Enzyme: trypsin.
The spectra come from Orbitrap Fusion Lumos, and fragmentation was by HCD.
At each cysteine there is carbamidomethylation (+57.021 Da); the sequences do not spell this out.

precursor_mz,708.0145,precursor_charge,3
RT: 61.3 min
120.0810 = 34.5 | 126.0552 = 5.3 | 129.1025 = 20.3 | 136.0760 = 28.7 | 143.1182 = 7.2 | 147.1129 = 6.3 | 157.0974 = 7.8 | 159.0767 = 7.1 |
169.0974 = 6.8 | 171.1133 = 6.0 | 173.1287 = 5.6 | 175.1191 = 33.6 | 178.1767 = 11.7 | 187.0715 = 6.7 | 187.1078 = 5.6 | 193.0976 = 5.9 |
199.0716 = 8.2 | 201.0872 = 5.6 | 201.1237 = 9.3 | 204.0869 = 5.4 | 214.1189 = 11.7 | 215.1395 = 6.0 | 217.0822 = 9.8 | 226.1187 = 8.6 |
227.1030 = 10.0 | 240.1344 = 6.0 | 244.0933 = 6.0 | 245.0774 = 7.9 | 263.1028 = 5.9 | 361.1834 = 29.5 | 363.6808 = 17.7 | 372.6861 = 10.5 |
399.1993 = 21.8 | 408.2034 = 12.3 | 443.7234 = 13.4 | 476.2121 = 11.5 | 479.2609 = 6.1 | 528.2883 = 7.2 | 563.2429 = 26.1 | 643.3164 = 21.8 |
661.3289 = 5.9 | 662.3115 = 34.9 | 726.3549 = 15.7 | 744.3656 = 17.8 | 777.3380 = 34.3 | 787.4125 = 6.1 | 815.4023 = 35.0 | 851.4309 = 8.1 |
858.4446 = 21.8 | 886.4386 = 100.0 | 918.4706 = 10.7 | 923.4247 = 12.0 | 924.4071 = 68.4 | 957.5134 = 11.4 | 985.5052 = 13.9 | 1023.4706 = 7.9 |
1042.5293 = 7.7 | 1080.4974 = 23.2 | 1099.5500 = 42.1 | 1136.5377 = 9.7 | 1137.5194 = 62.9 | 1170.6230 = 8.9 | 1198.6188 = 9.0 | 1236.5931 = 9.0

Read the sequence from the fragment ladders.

Precursor record: m/z 708.0145 | charge 3+ | neutral mass 2121.022 Da.

y series, read from the C-terminus, starting from water plus a proton (19.018):
y1 175.1191: +156.1013 = R
y 361.1834: +186.0643 = possibly W, or A + D, or E + G
y 476.2121: +115.0287 = possibly D
y 563.2429: +87.0308 = S
y 662.3115: +99.0686 = V
y 777.3380: +115.0265 = D
y 924.4071: +147.0691 = F
y 1023.4706: +99.0635 = V
y 1080.4974: +57.0268 = G
y 1137.5194: +57.0220 = G
y 1236.5931: +99.0737 = V
Last y ion to MH+: 885.44 = a gap, not read here

Series: b; read from: N-terminus; start: a proton (1.007):
b 528.2883: +527.2810 = a gap, not read here
b 643.3164: +115.0281 = D
b 744.3656: +101.0492 = T
b 815.4023: +71.0367 = A
b 886.4386: +71.0363 = A
b 985.5052: +99.0666 = V
b 1042.5293: +57.0241 = G
b 1099.5500: +57.0207 = G
b 1198.6188: +99.0688 = V

So far the sequence reads (527.2810 Da)DTAAVGGVFDVS(115.0287 Da)(186.0643 Da)R, with masses in place of the unread parts.

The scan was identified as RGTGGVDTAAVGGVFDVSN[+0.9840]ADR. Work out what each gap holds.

RGTGGV accounts for the 527.2810 gap (calc. 527.282).
N[+0.9840] accounts for the 115.0287 gap (calc. 115.027).
AD accounts for the 186.0643 gap (calc. 186.064).
Whole peptide: calculated 2121.009 Da, measured 2121.022.

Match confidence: near certain, 99%
Ion assignments: 120.0810 is imm. F | 129.1025 is int(GV-CO) | 143.1182 is int(AV-CO) | 157.0974 is int(GV) | 159.0767 is int(GT) | 169.0974 is int(VS-H2O) | 171.1133 is int(AV) | 175.1191 is y1 | 187.0715 is int(N[+0.9840]A) | 187.1078 is int(VS) | 199.0716 is int(DT-H2O) | 214.1189 is int(GGV) | 217.0822 is int(DT) | 263.1028 is int(FD) | 361.1834 is y3 | 363.6808 is b8-H2O(2+) | 372.6861 is b8(2+) | 399.1993 is b9-H2O(2+) | 408.2034 is b9(2+) | 443.7234 is b10(2+) | 476.2121 is y4 | 528.2883 is b6 | 563.2429 is y5 | 643.3164 is b7 | 662.3115 is y6 | 726.3549 is b8-H2O | 744.3656 is b8 | 777.3380 is y7 | 787.4125 is a9 | 815.4023 is b9 | 858.4446 is a10 | 886.4386 is b10 | 924.4071 is y8 | 957.5134 is a11 | 985.5052 is b11 | 1023.4706 is y9 | 1042.5293 is b12 | 1080.4974 is y10 | 1099.5500 is b13 | 1137.5194 is y11 | 1170.6230 is a14 | 1198.6188 is b14 | 1236.5931 is y12